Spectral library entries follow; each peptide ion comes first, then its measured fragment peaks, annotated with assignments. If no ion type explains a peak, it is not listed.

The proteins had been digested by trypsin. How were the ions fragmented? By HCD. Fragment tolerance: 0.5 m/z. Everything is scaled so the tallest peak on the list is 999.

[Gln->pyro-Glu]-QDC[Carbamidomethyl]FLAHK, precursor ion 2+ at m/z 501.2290
110.1 / 817 imm(H)
120.1 / 980 imm(F)
129.2 / 293 y1-H2O
130.1 / 296 y1-NH3
147.1 / 286 y1
199.1 / 186 a2
209.1 / 817 b2-H2O
227.0 / 486 b2
266.2 / 414 y2-H2O
284.2 / 880 y2
355.2 / 528 y3
359.2 / 318 a3
387.1 / 999 b3
388.2 / 256 b3 13C
468.4 / 536 y4
469.3 / 230 y4 13C
615.4 / 311 y5
Estimated probability: 99%